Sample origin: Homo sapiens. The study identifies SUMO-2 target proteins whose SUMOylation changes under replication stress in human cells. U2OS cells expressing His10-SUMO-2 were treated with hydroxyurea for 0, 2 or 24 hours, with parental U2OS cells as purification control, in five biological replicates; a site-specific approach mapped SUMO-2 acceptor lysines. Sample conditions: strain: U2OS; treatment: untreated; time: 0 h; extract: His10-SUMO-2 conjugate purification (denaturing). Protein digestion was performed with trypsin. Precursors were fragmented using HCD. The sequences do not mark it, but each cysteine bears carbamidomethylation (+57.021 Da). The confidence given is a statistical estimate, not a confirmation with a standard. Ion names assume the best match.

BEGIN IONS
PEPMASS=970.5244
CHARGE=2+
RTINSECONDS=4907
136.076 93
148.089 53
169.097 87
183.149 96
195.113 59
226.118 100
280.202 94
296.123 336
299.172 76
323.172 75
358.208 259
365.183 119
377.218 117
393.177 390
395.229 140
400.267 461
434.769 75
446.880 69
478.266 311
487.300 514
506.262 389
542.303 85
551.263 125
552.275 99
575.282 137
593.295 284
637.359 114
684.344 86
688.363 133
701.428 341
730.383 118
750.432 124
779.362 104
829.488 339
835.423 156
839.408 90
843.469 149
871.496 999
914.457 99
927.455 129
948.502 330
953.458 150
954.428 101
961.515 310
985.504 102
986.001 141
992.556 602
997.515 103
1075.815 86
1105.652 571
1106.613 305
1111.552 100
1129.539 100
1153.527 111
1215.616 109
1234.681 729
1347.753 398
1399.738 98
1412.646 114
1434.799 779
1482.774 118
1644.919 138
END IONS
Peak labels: 136.076 [imm. Y], 195.113 [internal-PP], 296.123 [b3], 365.183 [a4], 393.177 [b4], 395.229 [internal-SPPL], 400.267 [y3], 478.266 [a5], 487.300 [y4], 506.262 [b5], 575.282 [b6-H2O], 593.295 [b6], 637.359 [internal-PPLSLE], 688.363 [b7-H2O], 701.428 [y6], 829.488 [y7], 835.423 [b8], 871.496 [y15^2+], 948.502 [b9], 961.515 [prec-H2O^2+], 992.556 [y8], 1105.652 [y9], 1111.552 [b10], 1234.681 [y10], 1347.753 [y11], 1434.799 [y12], 1644.919 [y14]
Candidates:
* [Gln->pyro-Glu]-QSPPLSLEIYQTLSPRK: probable
PTMs: cyclisation to pyroglutamate on the N-terminus
Chemical formula: C88H142N22O27
Error: -3.7 ppm
Matched intensity: 70%
Backbone bonds with an ion: 12 of 16
Protein's organism: Homo sapiens
Order not fixed by the main ion series: Q1-S2, T12-L13, P15-K17